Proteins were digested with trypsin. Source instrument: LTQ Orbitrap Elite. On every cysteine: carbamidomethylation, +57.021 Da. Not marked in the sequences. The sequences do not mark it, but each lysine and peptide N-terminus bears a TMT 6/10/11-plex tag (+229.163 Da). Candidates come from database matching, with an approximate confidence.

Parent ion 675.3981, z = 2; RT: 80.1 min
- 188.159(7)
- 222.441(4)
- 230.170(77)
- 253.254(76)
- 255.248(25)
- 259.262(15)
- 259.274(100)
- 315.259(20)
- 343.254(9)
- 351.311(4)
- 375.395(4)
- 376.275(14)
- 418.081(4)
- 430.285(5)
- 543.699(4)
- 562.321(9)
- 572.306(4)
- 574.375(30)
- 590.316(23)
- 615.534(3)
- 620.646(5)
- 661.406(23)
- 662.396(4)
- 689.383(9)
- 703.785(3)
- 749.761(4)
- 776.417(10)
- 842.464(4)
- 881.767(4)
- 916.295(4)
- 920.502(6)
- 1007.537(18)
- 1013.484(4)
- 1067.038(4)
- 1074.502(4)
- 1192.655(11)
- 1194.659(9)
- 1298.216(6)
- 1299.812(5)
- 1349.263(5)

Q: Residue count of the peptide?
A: 8 amino acid residues.

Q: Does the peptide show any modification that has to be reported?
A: No modifications to list.

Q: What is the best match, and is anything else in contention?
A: ISCVSPTK (99%)

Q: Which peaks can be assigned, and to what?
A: 376.275 [y1+], 574.375 [y3+], 661.406 [y4+], 920.502 [y6+], 1007.537 [y7+], 343.254 [b1+], 430.285 [b2+], 590.316 [b3+], 689.383 [b4+], 776.417 [b5+], 572.306 [b3-H2O+], 315.259 [a1+], 562.321 [a3+], 230.170 [intact tag]

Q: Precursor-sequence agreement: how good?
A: Since the calculated m/z is 675.3968, the error works out to +1.9 ppm.

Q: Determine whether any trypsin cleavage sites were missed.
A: None were missed.

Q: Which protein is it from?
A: Uncharacterized protein (MGAL_10B069891, A0A8B6E7E0), residues 118 to 125.